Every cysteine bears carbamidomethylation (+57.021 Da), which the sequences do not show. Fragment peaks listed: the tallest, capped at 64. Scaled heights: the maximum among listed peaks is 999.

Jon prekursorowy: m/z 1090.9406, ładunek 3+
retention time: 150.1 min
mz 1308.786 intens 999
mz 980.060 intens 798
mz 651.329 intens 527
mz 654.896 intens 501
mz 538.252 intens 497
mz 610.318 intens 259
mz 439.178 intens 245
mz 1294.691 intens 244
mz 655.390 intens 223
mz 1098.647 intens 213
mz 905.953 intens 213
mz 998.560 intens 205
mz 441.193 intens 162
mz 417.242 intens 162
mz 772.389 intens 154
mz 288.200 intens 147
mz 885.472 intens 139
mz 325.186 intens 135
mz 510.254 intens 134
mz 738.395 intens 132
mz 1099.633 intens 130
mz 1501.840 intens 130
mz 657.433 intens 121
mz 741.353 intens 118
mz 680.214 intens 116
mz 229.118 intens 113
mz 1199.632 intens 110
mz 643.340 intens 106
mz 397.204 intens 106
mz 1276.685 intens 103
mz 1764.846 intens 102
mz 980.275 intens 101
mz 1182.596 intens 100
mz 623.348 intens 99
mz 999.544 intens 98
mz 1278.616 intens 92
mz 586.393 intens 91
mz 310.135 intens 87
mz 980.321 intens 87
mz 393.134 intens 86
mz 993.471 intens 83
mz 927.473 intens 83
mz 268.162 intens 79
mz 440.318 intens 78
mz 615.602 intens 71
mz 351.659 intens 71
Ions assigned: 229.118 b2; 538.252 internal PPDEV; 586.393 y6; 643.340 b6; 654.896 y14^2+; 657.433 y7; 772.389 b7; 885.472 b8; 980.060 y20^2+; 998.560 b9; 1098.647 y12; 1182.596 b11-17; 1199.632 b11; 1294.691 b12-18; 1308.786 y14
Sequence: DLFPAVELLNSIPPDEVIPIGAAIEAGILVGK (confidence 90%)
Calculated monoisotopic mass: 3269.8163 Da
Bond coverage: 11 of 31
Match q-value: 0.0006
Observed mass: 3269.800 Da
Order not fixed by the main ion series: D1-L2, F3-V6, N10-S11, P13-I18, P19-I20, G21-E25, G27-K32

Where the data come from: The sample analysed here came from Cricetulus griseus. Experimental condition: strain: CHO-K1 (monoclonal antibody producing); material: cells; medium: SFM-II; treatment: temperature shift to 31 °C. The proteins had been digested by trypsin. The measurements used Orbitrap Eclipse as the mass spectrometer and HCD for fragmentation.